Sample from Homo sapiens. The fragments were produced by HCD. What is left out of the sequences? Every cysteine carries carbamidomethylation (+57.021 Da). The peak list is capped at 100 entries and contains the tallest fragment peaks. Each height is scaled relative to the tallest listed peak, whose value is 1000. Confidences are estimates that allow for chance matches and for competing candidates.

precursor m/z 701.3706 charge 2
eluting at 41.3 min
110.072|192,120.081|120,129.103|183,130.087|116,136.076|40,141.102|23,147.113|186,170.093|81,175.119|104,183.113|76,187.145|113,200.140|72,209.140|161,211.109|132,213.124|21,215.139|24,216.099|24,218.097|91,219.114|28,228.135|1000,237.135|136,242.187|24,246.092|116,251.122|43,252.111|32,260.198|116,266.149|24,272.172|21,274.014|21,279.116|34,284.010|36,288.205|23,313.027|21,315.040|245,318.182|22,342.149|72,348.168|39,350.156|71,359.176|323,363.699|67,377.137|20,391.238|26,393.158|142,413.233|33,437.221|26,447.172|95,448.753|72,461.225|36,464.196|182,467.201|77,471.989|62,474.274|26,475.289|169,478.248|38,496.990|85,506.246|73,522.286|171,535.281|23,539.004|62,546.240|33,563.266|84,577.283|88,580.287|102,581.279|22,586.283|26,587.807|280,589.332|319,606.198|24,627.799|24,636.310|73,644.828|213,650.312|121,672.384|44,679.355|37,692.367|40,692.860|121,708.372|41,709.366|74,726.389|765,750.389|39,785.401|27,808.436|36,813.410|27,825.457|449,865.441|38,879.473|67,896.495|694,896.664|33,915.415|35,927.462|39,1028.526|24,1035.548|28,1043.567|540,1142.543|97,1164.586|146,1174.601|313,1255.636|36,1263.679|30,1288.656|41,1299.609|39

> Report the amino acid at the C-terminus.
Lysine, i.e. K.

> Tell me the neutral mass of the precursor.
1400.727 Da; that is (m/z − 1.00728) times 2.

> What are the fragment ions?
228.135 -> b2 | 726.389 -> y6 | 896.495 -> y8 | 1043.567 -> y9 | 825.457 -> y7 | 359.176 -> b3 | 589.332 -> y5 | 1174.601 -> y10 | 587.807 -> y10(2+) | 644.828 -> y11(2+) | 110.072 -> Imm-H | 147.113 -> y1 | 129.103 -> y1-18 | 464.196 -> internal-NMFA | 522.286 -> y9(2+) | 475.289 -> y4 | 209.140 -> internal-VH-28 | 393.158 -> internal-NMF | 237.135 -> internal-VH | 211.109 -> b2-17 | 692.860 -> prec-17(2+) | 120.081 -> Imm-F | 130.087 -> y1-17 | 246.092 -> internal-NM | 260.198 -> y2 | 1142.543 -> b10 | 218.097 -> internal-NM-28 | 577.283 -> b5 | 563.266 -> b10-17(2+) | 467.201 -> internal-HNSQ | 709.366 -> y6-17 | 636.310 -> y11-17(2+) | 506.246 -> b4 | 448.753 -> y8(2+) | 342.149 -> b3-17 | 200.140 -> a2 | 350.156 -> internal-MFA | 879.473 -> y8-17 | 363.699 -> y6(2+) | 251.122 -> internal-MF-28 | 1288.656 -> y11 | 692.367 -> prec-18(2+) | 478.248 -> a4 | 808.436 -> y7-17 | 1255.636 -> b11 | 279.116 -> internal-MF | 413.233 -> y7(2+) | 252.111 -> internal-HN | 219.114 -> internal-FA | 813.410 -> b7 | 242.187 -> y2-18 | 216.099 -> internal-SQ | 318.182 -> internal-FAV

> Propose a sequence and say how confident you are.
1) INMFAVHNSQLK [firm, 99%]